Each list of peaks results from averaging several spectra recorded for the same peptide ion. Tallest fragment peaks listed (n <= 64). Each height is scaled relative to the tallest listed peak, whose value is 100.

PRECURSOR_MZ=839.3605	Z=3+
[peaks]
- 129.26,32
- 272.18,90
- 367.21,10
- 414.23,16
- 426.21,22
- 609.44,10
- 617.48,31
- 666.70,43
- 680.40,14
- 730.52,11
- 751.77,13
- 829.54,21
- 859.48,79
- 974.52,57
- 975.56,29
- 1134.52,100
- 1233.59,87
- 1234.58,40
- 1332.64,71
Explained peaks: y2 at 272.18; y7 at 859.48; y8 at 974.52; y9 at 1134.52; y10 at 1233.59; y10++ at 617.48; y11 at 1332.64; y11++ at 666.70; y13++ at 751.77; b15++ at 829.54; y17-H2O+++ at 680.40; y8 M+1 at 975.56; y10 M+1 at 1234.58
Likeliest peptide: GSGEEEFYDAVVVC(+57.02)N(+0.98)GHYTEPR
Confidence: strong
Monoisotopic mass: 2515.0598 Da
Matched intensity: 87%
Stretches of unproven order: G1-D9, A10-V11, G16-E20, P21-R22

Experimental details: Taxon: Zea mays. Peptides were fragmented with HCD. Fragment tolerance: 0.5 m/z.